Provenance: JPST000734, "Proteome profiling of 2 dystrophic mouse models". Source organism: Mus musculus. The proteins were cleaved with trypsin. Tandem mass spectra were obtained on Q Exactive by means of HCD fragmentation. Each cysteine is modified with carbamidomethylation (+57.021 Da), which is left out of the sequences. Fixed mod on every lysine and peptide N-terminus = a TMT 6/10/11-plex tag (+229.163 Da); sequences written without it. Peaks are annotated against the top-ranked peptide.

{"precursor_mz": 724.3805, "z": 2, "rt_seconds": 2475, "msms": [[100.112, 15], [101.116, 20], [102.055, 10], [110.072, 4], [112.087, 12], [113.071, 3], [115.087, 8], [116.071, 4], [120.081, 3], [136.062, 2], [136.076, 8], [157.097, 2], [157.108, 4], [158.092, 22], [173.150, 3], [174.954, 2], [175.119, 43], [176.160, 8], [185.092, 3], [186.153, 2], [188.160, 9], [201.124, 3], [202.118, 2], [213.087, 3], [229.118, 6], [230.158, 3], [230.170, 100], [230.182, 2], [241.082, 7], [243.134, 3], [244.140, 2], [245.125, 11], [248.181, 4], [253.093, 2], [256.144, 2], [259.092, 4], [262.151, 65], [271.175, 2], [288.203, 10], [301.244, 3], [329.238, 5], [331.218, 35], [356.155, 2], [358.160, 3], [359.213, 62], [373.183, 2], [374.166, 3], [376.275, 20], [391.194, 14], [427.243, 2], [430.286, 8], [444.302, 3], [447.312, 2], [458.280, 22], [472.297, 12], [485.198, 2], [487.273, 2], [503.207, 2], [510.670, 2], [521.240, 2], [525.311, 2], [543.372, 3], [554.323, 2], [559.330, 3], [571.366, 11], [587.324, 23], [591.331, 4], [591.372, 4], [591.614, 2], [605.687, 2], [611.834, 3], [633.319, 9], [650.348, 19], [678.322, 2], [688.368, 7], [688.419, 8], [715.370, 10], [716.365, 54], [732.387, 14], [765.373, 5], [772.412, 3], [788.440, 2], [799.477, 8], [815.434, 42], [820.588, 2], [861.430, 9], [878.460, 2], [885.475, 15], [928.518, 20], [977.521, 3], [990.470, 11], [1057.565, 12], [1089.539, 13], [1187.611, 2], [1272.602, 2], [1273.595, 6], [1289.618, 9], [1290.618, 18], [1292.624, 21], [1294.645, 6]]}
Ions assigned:
* 102.055 = E immonium
* 112.087 = R-NH3 immonium
* 157.108 = y1-H2O+
* 158.092 = y1-NH3+
* 175.119 = y1+
* 201.124 = int. VE-CO
* 229.118 = int. VE
* 230.170 = whole tag
* 241.082 = int. EE-H2O
* 243.134 = int. IE
* 244.140 = y2-H2O+
* 245.125 = y2-NH3+
* 259.092 = int. EE
* 262.151 = y2+
* 331.218 = a1+
* 358.160 = int. VEE
* 359.213 = b1+
* 373.183 = y3-H2O+
* 374.166 = y3-NH3+
* 391.194 = y3+
* 430.286 = a2+
* 458.280 = b2+
* 503.207 = y4-NH3+
* 559.330 = a3+
* 587.324 = b3+
* 633.319 = y5+
* 688.368 = a4+
* 715.370 = precursor-H2O++
* 716.365 = b4+
* 732.387 = y6+
* 815.434 = b5+
* 861.430 = y7+
* 928.518 = b6+
* 990.470 = y8+
* 1057.565 = b7+
* 1089.539 = y9+
Match: EVEEVIEESR (99%)
PTMs: only the fixed ones
Chemical formula: C58[13C]4H103N14[15N]O24
Calculated mass: 1446.7405 Da
Mass error: +4.1 ppm
Share of listed intensity explained: 66%
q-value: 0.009
Source protein: Caveolae-associated protein 1 (Cavin1, O54724)
Neutral mass: 1446.746 Da
Peptide ends: one end was not made by the enzyme